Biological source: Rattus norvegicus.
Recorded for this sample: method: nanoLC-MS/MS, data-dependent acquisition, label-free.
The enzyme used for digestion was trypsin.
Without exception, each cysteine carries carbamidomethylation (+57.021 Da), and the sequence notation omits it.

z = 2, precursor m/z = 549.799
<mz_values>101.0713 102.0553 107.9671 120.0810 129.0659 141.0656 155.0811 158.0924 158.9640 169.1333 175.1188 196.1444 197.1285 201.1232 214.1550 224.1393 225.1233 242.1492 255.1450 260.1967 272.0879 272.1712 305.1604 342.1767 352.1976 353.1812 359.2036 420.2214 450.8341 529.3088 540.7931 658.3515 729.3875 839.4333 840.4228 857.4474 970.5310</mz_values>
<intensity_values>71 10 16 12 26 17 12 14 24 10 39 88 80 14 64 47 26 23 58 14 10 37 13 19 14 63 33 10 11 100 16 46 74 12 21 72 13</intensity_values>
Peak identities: y1 +R at 175.12, y2 +P at 272.17, y3 +S at 359.20, y5 +GL at 529.31, y6 +E at 658.35, y7 +A at 729.39, y8 +Q at 857.45, y9 +L at 970.53, b2 +QL at 242.15, y1-NH3 at 158.09, y2-NH3 at 255.15, y3-NH3 at 342.18, y8-H2O at 839.43, y8-NH3 at 840.42, y8-H2O++ at 420.22, b2-H2O at 224.14, b2-NH3 at 225.12, b3-H2O at 352.20, b3-NH3 at 353.18, a1 at 101.07, a2 at 214.16, prec-H2O++ at 540.79, int. LS at 201.12, imm(E) at 102.06
Best candidate: QLQAEGLSPR
Chance of being right: 99%
Other candidates: none
PTMs: none; Molecular formula: C46H79N15O16; Calculated monoisotopic mass: 1097.5829 Da; Bond coverage: 8 of 9; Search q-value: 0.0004; Observed mass: 1097.583 Da; Residues the ladder does not order: G6-L7